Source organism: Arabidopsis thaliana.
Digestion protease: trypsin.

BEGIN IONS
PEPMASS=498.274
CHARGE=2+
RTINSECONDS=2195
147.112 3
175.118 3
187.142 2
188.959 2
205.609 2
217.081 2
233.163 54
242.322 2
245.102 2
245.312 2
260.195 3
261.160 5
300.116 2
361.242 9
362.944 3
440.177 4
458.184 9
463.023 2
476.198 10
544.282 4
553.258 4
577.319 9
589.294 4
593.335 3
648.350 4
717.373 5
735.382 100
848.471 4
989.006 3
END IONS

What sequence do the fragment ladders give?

In neutral form, the 2+ precursor at m/z 498.274 has a mass of 994.533 Da.

y ladder as read from the C-terminus, with water plus a proton (19.018) as the base:
y1 147.112: +128.094 = K
y2 260.195: +113.083 = L/I
y3 361.242: +101.047 = T
y5 577.319: +216.077 = possibly C + L/I, or D + T, or E + S
y6 648.350: +71.031 = A
y7 735.382: +87.032 = S
y8 848.471: +113.089 = L/I
Whole peptide (MH+) minus the last y ion: 147.07 = F

Result: FLSA<216.077>TLK, incomplete where a mass is shown. Mass does not tell L from I, so L stands for either.

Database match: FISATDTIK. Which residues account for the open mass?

216.077 = TD (calculated 216.075)
Whole peptide: calculated 994.534 Da, measured 994.533.

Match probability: 99%
Ions assigned: 147.112 y1 | 260.195 y2 | 361.242 y3 | 577.319 y5 | 648.350 y6 | 735.382 y7 | 848.471 y8 | 261.160 b2 | 717.373 y7-18 | 233.163 a2 | 217.081 internal TD